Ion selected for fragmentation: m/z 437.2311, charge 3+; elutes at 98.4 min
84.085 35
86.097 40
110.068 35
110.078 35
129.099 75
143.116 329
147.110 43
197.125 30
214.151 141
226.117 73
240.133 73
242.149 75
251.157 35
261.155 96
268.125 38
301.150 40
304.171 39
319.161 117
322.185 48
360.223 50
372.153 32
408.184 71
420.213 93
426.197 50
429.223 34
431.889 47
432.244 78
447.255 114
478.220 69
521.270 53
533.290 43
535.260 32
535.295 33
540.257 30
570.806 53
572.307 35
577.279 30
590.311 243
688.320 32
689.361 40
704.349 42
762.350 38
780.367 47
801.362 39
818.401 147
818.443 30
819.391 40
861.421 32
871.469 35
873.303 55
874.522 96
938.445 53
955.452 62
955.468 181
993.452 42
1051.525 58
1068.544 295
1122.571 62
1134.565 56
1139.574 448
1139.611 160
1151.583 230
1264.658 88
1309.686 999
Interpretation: [+57.0215]-IALHNQESVNK (confidence 0.80); else something unlisted (confidence 0.20)
Neutral mass: 1308.671 Da
Annotated peaks: {"immonium L/I": 86.097, "a1": 143.116, "a2": 214.151, "b2": 242.149, "y2": 261.155, "internal-SVN": 301.150, "internal-ALH": 322.185, "y3": 360.223, "internal-NQE": 372.153, "y4": 447.255, "y6": 704.349, "y7-17": 801.362, "y7": 818.401, "y8-17": 938.445, "y8": 955.452, "y9-17": 1051.525, "y9": 1068.544, "y10": 1139.574, "parent": 1309.686}

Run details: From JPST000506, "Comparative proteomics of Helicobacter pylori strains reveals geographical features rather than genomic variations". Recorded for this sample: organism: Helicobacter pylori. Protease for the digest: trypsin.